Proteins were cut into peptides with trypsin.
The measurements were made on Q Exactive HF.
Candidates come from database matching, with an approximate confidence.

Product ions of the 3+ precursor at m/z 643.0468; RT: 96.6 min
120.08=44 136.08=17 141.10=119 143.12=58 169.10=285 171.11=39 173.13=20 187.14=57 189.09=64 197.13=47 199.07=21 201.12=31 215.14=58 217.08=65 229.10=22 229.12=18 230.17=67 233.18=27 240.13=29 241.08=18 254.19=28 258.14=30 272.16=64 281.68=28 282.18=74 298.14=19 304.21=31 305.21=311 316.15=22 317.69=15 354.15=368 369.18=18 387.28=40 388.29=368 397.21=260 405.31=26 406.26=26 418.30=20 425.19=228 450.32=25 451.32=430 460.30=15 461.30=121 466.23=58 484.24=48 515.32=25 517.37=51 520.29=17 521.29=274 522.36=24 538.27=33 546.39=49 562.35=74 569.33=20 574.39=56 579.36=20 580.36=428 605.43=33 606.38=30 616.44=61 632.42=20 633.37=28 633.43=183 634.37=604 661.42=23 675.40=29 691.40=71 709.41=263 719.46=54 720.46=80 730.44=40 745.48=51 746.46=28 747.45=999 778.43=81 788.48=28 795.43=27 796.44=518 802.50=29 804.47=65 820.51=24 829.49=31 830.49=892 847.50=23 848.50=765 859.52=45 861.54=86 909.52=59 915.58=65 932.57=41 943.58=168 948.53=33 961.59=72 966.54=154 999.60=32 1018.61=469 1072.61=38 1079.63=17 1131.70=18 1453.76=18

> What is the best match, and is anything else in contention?
(+304.21)-TDLLTLGLSEEK(+304.21) (0.99)

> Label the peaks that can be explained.
451.32  y1
580.36  y2
709.41  y3
796.44  y4
909.52  y5
966.54  y6
1079.63  y7
406.26  b1
521.29  b2
634.37  b3
747.45  b4
848.50  b5
961.59  b6
1018.61  b7
1131.70  b8
562.35  y2-H2O
281.68  y2-H2O^2
691.40  y3-H2O
778.43  y4-H2O
948.53  y6-H2O
830.49  b5-H2O
943.58  b6-H2O
606.38  a3
719.46  a4
820.51  a5
143.12  int LG-CO
171.11  int LG
173.13  int LS-CO
187.14  int LT-CO
189.09  int SE-CO
197.13  int LT-H2O
199.07  int SE-H2O
201.12  int LS
215.14  int LT
217.08  int SE
229.12  int DL
240.13  int GLS-H2O
258.14  int GLS
272.16  int TLG
305.21  intact tag

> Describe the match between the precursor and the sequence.
The theoretical m/z is 643.0463, which gives an error of +0.8 ppm.

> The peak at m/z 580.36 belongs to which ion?
Identity of m/z 580.36: y2 - the last 2 residues (EK), charge 1+.

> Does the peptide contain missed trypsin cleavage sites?
No site was missed.